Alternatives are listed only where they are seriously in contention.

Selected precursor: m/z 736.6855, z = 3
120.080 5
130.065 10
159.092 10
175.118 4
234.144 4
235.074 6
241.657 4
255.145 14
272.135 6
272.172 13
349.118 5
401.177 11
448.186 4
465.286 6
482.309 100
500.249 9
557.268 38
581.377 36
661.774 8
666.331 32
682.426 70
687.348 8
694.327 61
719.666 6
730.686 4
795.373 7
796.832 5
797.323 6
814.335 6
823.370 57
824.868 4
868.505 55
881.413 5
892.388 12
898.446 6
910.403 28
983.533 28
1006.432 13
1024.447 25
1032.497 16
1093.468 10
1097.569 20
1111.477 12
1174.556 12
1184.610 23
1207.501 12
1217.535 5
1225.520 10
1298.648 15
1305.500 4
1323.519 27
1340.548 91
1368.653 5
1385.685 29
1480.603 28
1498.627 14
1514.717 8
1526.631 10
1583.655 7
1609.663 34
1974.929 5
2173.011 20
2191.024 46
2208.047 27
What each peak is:
175.118	y1
272.172	y2
482.309	y4
241.657	y4 2+
581.377	y5
682.426	y6
868.505	y7
983.533	y8
1097.569	y9
1184.610	y10
1298.648	y11
1385.685	y12
1514.717	y13
272.135	b2
401.177	b3
500.249	b4
557.268	b5
694.327	b6
823.370	b7
910.403	b8
1024.447	b9
1111.477	b10
1225.520	b11
1340.548	b12
1526.631	b13
814.335	b14 2+
255.145	y2-NH3
465.286	y4-NH3
1368.653	y12-NH3
892.388	b8-H2O
1006.432	b9-H2O
1093.468	b10-H2O
1207.501	b11-H2O
1323.519	b12-NH3
661.774	b12-H2O 2+
1609.663	b14-H2O
666.331	a6
795.373	a7
1498.627	a13
730.686	prec-H2O 3+
2208.047	prec
159.092	W immonium
Ranking:
1) RDEVGHESNSNDWTVPLPR, 99%
Chemical formula: C93H142N30O33; Mass error: -0.4 ppm; Share of listed intensity explained: 82%; Bonds covered: 16 of 18; Protein's organism: Trichoplusia ni; Measured neutral mass: 2207.035 Da

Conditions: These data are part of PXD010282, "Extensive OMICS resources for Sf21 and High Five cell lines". Organisms in this study: Spodoptera frugiperda and Trichoplusia ni. Sample details: strain: High Five; material: cells; extract: tryptic peptides, high pH reversed-phase prefractionated; method: MaxQuant Andromeda peak list, HCD FTMS. Digestion enzyme: trypsin. Fragment m/z values are singly charged equivalents where a charge could be assigned, and as recorded otherwise.